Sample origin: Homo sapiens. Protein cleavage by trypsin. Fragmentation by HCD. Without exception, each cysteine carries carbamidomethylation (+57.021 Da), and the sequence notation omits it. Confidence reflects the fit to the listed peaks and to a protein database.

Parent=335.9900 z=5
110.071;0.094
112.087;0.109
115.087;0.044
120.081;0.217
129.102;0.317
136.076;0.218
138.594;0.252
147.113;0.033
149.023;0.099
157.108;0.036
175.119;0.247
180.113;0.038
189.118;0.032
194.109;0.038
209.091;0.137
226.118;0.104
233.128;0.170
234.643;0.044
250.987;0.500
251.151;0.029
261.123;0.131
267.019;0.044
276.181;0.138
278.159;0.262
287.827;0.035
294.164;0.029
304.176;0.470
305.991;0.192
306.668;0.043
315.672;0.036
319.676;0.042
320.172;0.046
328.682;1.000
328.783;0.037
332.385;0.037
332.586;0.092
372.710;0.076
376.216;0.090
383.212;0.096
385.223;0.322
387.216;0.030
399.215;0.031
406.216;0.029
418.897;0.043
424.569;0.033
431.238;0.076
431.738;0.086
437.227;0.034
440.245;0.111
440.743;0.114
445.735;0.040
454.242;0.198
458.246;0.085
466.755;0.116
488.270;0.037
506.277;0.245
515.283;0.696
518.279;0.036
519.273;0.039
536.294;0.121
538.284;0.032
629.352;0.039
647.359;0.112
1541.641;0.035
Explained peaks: 328.682 = y(5)^2 | 515.283 = y(8)^2 | 304.176 = b(2) | 385.223 = y(6)^2 | 278.159 = y(4)^2 | 175.119 = y(1) | 506.277 = y(8)-H2O^2 | 136.076 = Imm-Y | 120.081 = Imm-F | 454.242 = b(7)^2 | 233.128 = int. PY-CO | 276.181 = a(2) | 261.123 = int. PY | 466.755 = y(7)^2 | 647.359 = b(5) | 112.087 = Imm-R-NH3 | 110.071 = Imm-H | 332.586 = prec-NH3^5 | 376.216 = y(6)-H2O^2 | 372.710 = b(6)^2 | 320.172 = y(5)-NH3^2 | 234.643 = y(3)^2 | 319.676 = y(5)-H2O^2 | 629.352 = b(5)-H2O | 194.109 = b(3)-H2O^2 | 332.385 = prec-H2O^5 | 157.108 = y(1)-H2O | 315.672 = b(5)-NH3^2 | 424.569 = y(10)^3 | 538.284 = y(4)-NH3 | 387.216 = b(3)-H2O | 294.164 = int. HR
Shortlist:
- RFTNKPYLTSHRR | firm
Modifications: none
Theoretical neutral mass: 1674.9067 Da
Error: +4.1 ppm
Share of listed intensity explained: 65%
Bonds covered: 9 of 12
Protein match: DNA-binding protein REPIN1 (REPIN1, Q9BWE0)
Observed mass: 1674.914 Da
Stretches of unproven order: R1-F2, N4-K5, H11-R12